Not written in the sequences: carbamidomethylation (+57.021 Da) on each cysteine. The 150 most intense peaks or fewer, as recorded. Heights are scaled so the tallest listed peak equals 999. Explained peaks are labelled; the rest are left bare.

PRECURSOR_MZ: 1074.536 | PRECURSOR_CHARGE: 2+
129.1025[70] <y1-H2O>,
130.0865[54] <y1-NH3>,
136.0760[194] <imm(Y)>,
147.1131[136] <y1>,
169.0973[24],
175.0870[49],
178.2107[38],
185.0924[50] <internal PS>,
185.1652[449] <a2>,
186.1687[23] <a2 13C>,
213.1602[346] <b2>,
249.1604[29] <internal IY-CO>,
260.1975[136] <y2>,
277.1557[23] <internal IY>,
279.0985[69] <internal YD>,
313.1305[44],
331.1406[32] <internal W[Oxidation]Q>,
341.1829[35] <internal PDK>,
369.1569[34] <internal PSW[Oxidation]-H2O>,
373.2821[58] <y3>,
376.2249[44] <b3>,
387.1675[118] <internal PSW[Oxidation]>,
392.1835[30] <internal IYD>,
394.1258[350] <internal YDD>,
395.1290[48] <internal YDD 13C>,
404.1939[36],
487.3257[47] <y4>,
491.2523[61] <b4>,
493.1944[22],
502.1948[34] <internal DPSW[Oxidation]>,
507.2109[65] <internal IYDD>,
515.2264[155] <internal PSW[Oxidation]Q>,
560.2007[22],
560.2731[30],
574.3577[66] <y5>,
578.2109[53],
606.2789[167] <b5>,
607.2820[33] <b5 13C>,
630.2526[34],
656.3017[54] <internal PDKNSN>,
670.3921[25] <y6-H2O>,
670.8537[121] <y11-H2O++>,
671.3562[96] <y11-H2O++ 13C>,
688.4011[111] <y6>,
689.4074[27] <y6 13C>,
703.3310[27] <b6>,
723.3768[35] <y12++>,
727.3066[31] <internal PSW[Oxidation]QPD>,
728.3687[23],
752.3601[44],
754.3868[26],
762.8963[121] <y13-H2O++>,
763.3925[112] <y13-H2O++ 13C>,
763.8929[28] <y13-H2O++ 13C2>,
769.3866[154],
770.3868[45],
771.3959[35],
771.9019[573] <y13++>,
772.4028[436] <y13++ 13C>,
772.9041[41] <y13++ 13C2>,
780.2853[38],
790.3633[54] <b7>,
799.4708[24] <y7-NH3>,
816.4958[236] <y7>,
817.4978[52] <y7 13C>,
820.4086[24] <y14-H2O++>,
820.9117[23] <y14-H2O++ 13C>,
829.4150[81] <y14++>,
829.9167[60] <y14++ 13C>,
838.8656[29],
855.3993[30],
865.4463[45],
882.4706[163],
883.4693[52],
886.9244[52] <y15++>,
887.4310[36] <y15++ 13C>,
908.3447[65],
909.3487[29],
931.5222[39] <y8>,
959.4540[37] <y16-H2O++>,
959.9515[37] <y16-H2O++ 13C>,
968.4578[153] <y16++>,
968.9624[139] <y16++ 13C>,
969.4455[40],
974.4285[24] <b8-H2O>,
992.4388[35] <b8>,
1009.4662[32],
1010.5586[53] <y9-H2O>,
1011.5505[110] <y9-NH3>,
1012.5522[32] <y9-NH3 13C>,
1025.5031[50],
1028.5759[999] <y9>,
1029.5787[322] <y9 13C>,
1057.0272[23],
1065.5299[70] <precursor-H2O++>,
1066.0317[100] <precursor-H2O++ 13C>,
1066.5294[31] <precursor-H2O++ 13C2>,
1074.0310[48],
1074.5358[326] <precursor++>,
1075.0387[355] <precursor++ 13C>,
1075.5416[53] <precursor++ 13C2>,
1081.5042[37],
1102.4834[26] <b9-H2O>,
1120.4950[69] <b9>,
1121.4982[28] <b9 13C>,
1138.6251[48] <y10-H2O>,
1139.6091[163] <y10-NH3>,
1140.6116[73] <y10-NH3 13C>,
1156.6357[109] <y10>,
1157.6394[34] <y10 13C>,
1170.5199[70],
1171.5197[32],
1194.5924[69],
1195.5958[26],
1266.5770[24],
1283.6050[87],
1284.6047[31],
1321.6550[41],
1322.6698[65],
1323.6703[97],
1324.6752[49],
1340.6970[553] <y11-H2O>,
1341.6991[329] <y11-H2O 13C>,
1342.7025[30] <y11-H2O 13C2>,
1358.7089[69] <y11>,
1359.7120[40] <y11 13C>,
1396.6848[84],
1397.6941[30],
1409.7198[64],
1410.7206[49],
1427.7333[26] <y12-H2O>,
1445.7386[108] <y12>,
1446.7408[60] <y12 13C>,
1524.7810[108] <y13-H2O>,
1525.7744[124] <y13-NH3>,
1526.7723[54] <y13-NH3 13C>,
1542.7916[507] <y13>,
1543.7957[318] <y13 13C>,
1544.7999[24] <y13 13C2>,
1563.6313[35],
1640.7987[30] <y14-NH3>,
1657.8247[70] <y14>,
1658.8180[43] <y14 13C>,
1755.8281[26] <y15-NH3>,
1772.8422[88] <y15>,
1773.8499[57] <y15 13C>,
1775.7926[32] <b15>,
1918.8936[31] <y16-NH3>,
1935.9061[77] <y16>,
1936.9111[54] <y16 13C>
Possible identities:
#1 VIYDDPSW[Oxidation]QPDKNSNLLK (prob. 0.99)
Modified residues: oxidation on W8; Intensity explained: 84%; Backbone bonds with an ion: 16 of 17; Precursor neutral mass: 2147.057 Da; Stretches of unproven order: V1-I2

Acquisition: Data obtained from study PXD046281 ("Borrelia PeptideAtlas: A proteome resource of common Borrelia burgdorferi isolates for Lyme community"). The origin of the sample is Borreliella burgdorferi. Sample conditions: run type: fraction series; strain: B31-5A4; extract: total proteome, high pH reversed-phase fractionation; fraction: fraction 2.